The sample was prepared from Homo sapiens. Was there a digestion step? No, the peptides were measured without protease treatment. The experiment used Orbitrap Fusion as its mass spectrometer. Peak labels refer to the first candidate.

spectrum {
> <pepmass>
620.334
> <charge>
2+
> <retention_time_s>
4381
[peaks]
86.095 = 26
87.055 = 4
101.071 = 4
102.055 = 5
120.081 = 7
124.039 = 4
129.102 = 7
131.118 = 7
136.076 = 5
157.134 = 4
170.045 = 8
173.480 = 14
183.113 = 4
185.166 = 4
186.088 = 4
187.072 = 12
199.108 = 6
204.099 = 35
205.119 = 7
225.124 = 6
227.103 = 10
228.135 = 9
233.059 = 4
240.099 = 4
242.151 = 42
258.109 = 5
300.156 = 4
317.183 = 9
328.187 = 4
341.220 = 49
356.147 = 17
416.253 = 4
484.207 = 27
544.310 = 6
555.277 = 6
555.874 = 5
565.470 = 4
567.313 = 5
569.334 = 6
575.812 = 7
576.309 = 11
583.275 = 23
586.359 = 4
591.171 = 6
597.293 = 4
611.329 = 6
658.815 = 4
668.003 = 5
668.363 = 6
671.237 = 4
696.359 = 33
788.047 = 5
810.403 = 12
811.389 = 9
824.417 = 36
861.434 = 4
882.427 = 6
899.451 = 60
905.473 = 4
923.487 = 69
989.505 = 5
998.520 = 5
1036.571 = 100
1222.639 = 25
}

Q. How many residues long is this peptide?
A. A total of 11 residues.

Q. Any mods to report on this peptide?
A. No modification to report.

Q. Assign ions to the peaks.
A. 204.099 -> y2 +NA, 317.183 -> y3 +L, 416.253 -> y4 +V, 544.310 -> y5 +Q, 899.451 -> y8 +PEE, 998.520 -> y9 +V, 242.151 -> b2 +LQ, 341.220 -> b3 +V, 567.313 -> b5 +PE, 696.359 -> b6 +E, 824.417 -> b7 +Q, 923.487 -> b8 +V, 1036.571 -> b9 +L, 186.088 -> y2-H2O, 187.072 -> y2-NH3, 300.156 -> y3-NH3, 882.427 -> y8-NH3, 225.124 -> b2-NH3, 905.473 -> b8-H2O, 668.363 -> a6, 611.329 -> parent-H2O(2+), 199.108 -> int(PE-CO), 227.103 -> int(PE), 228.135 -> int(QV), 240.099 -> int(EQ-H2O), 258.109 -> int(EQ), 356.147 -> int(PEE), 484.207 -> int(PEEQ), 583.275 -> int(PEEQV), 86.095 -> imm. L/I, 87.055 -> imm. N, 101.071 -> imm. Q, 102.055 -> imm. E

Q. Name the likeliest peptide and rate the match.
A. LQVPEEQVLNA (almost certain, 99%)

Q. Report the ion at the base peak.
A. m/z 1036.571 is b9: the first 9 residues (LQVPEEQVL), charge 1+.

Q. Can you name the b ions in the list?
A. b2, b3, b5, b6, b7, b8 and b9.